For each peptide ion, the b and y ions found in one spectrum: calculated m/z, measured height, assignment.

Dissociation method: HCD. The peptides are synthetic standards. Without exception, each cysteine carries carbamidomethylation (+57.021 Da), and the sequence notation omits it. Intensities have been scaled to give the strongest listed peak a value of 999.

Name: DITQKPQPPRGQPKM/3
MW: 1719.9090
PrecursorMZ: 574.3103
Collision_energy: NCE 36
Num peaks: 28
150.0583 355 y1
229.1183 874 b2
278.1533 117 y2
330.1660 247 b3
342.1898 23 b6^2
375.2061 226 y3
407.2236 15 y7^2
455.7500 401 y8^2
458.2245 47 b4
519.7793 37 y9^2
568.3057 999 y10^2
581.3224 10 b10^2
586.3195 26 b5
609.8331 36 b11^2
632.3531 699 y11^2
673.8624 481 b12^2
683.3723 27 b6
696.3824 87 y12^2
716.3872 35 y6
722.3888 16 b13^2
746.9063 394 y13^2
786.4363 58 b14^2
811.4308 43 b7
813.4399 89 y7
910.4927 729 y8
1038.5513 54 y9
1135.6041 449 y10
1263.6991 19 y11

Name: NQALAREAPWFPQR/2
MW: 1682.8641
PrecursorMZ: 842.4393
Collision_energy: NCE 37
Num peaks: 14
175.1190 923 y1
243.1088 999 b2
314.1459 723 b3
400.2303 375 y3
427.7276 165 b8^2
547.2987 176 y4
654.3682 152 b6
830.4308 644 y6
854.4479 396 b8
901.4679 398 y7
1137.5800 373 b10
1257.6487 370 y10
1284.6484 581 b11
1509.7598 174 b13

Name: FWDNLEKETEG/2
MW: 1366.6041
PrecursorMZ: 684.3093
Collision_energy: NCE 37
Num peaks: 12
205.0819 117 y2
306.1296 121 y3
334.1550 999 b2
449.1819 379 b3
563.2672 906 y5
676.3090 166 b5
692.3098 386 y6
805.3938 155 y7
919.4367 107 y8
1034.4636 280 y9
1062.4891 101 b8
1163.5367 52 b9

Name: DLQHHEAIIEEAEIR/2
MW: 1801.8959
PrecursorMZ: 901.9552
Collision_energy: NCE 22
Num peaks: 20
175.1190 185 y1
288.2030 347 y2
488.2827 137 y4
494.2358 260 b4
631.2947 211 b5
723.8704 999 y12^2
746.3679 154 y6
760.3373 268 b6
787.8997 388 y13^2
831.3744 222 b7
844.4418 791 y14^2
859.4520 252 y7
944.4584 170 b8
972.5360 171 y8
1043.5731 472 y9
1057.5425 224 b9
1172.6157 451 y10
1186.5851 128 b10
1309.6747 633 y11
1515.7074 220 b13

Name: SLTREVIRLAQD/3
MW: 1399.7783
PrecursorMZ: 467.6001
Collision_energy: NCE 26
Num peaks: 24
134.0448 259 y1
201.1234 145 b2
229.6397 8 b4^2
262.1034 24 y2
294.1610 22 b5^2
302.1711 3 b3
333.1405 6 y3
343.6952 15 b6^2
446.2245 4 y4
458.2722 32 b4
478.2878 120 b8^2
534.8298 128 b9^2
550.3146 12 y9^2
570.3484 756 b10^2
587.3148 78 b5
600.8384 737 y10^2
602.3256 48 y5
634.3777 999 b11^2
657.3804 57 y11^2
686.3832 73 b6
715.4097 60 y6
799.4672 4 b7
814.4781 5 y7
943.5208 4 y8

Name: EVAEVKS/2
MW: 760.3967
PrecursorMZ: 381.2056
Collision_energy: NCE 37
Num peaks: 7
106.0499 286 y1
229.1183 114 b2
234.1448 999 y2
300.1554 111 b3
333.2133 296 y3
462.2558 50 y4
533.2930 169 y5

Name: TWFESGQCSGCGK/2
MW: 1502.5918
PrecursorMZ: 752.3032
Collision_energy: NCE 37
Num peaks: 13
147.1128 110 y1
204.1343 170 y2
288.1343 999 b2
364.1649 268 y3
421.1864 383 y4
435.2027 77 b3
508.2184 401 y5
668.2491 484 y6
796.3076 37 y7
853.3291 328 y8
940.3611 644 y9
1069.4037 292 y10
1216.4722 387 y11

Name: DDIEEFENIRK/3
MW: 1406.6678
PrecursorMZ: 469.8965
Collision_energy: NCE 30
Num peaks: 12
147.1128 775 y1
231.0612 328 b2
303.2139 92 y2
403.7296 298 y6^2
468.2509 416 y7^2
530.3409 243 y4
532.7722 999 y8^2
589.3142 836 y9^2
646.8277 113 y10^2
659.3835 248 y5
806.4519 271 y6
935.4945 188 y7

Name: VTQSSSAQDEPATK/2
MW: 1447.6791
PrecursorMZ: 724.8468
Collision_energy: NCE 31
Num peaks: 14
147.1128 192 y1
201.1234 456 b2
248.1605 147 y2
329.1819 334 b3
416.2504 999 y4
545.2930 209 y5
624.7888 286 y12^2
660.3199 237 y6
788.3785 276 y7
859.4156 334 y8
946.4476 450 y9
1033.4796 559 y10
1120.5117 978 y11
1248.5702 456 y12

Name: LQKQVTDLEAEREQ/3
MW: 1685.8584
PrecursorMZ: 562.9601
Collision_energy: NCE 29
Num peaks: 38
147.0764 63 y1
242.1499 257 b2
249.6554 3 b4^2
276.1190 19 y2
281.1350 6 y4^2
299.1896 14 b5^2
316.6536 82 y5^2
349.7134 46 b6^2
370.2449 34 b3
381.1748 15 y6^2
407.2269 311 b7^2
432.2201 162 y3
437.7169 50 y7^2
463.7689 95 b8^2
498.3035 81 b4
528.2902 60 b9^2
545.7542 9 y9^2
561.2627 357 y4
563.8088 13 b10^2
597.3719 88 b5
628.3301 2 b11^2
632.2998 999 y5
659.3177 5 y11^2
698.4196 38 b6
706.3806 15 b12^2
723.3652 177 y12^2
761.3424 589 y6
770.9019 21 b13^2
787.3945 41 y13^2
813.4465 183 b7
874.4265 102 y7
926.5306 43 b8
989.4534 101 y8
1055.5731 11 b9
1090.5011 34 y9
1126.6102 3 b10
1189.5696 18 y10
1317.6281 11 y11

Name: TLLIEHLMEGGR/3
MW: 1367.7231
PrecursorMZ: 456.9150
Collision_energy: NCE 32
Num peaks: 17
175.1190 54 y1
215.1390 576 b2
289.1619 300 y3
328.2231 43 b3
400.1976 957 y7^2
418.2045 291 y4
464.7189 427 y8^2
521.2609 488 y9^2
549.2449 982 y5
569.3022 12 b10^2
577.8030 791 y10^2
634.3450 64 y11^2
662.3290 999 y6
707.4086 13 b6
799.3879 527 y7
928.4305 623 y8
1041.5146 67 y9

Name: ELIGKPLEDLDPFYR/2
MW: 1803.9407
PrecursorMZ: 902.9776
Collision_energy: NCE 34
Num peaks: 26
175.1190 56 y1
243.1339 284 b2
356.2180 26 b3
413.2395 17 b4
485.2507 6 y3
541.3344 8 b5
582.3035 999 y4
584.2877 3 y9^2
632.8140 45 y10^2
638.3872 11 b6
696.8615 16 y11^2
697.3304 28 y5
725.3723 17 y12^2
751.4713 4 b7
781.9143 13 y13^2
810.4145 76 y6
880.5139 4 b8
925.4414 56 y7
995.5408 4 b9
1054.4840 55 y8
1167.5681 39 y9
1223.6519 17 b11
1264.6208 584 y10
1392.7158 15 y11
1449.7373 71 y12
1562.8213 12 y13

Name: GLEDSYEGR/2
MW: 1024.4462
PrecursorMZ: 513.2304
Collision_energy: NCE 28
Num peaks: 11
171.1128 571 b2
232.1404 291 y2
300.1554 97 b3
306.1428 25 y5^2
361.1830 222 y3
415.1823 28 b4
502.2144 27 b5
524.2463 216 y4
611.2784 458 y5
726.3053 843 y6
855.3479 999 y7

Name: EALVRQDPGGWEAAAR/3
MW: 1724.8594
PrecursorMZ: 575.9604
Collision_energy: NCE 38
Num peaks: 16
175.1190 999 y1
201.0870 281 b2
246.1561 123 y2
317.1932 226 y3
388.2303 856 y4
517.2729 819 y5
657.3209 212 y12^2
703.3522 294 y6
706.8551 117 y13^2
760.3737 277 y7
763.3972 182 y14^2
798.9157 134 y15^2
812.4261 294 b7
817.3951 351 y8
914.4479 411 y9
1023.5218 144 b10